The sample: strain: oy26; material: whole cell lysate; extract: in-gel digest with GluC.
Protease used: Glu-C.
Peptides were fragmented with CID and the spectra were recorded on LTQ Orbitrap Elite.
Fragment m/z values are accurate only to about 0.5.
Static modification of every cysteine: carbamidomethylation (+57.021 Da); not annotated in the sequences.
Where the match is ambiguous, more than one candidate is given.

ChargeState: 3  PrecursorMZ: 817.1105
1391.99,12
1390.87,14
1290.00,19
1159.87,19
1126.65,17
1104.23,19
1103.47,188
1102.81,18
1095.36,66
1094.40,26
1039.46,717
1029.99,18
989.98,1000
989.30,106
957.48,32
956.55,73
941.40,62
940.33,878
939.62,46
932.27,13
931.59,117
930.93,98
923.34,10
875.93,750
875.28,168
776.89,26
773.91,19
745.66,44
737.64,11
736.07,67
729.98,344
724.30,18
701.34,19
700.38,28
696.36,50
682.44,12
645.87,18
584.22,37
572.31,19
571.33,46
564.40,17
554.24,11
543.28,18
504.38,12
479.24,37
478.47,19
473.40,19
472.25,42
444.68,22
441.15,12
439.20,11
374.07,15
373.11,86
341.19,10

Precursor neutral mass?
The value is 2448.310 Da, the product of (m/z − 1.00728) and 3.

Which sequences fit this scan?
MLQVVEPYVTYGIPNLKTVRE, 99%

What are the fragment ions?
{"b3": 373.11, "b3 M+1": 374.07, "b4": 472.25, "b4 M+1": 473.40, "y8++": 479.24, "b5": 571.33, "b5 M+1": 572.31, "y15+++": 584.22, "y12++": 696.36, "b6": 700.38, "y19+++": 736.07, "y13++": 745.66, "y15++": 875.93, "y16-H2O++": 930.93, "y8-NH3": 939.62, "y16++": 940.33, "y8": 956.55, "y8 M+1": 957.48, "y17++": 989.98, "y18++": 1039.46, "y19++": 1103.47, "y10": 1126.65}

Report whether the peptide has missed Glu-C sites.
No site was missed.

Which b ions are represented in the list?
b3, b4, b5 and b6.

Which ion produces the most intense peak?
m/z 989.98 = y17++; the last 17 residues (VEPYVTYGIPNLKTVRE), charge 2+.

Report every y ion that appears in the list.
y8, y10, y12, y13, y15, y16, y17, y18 and y19.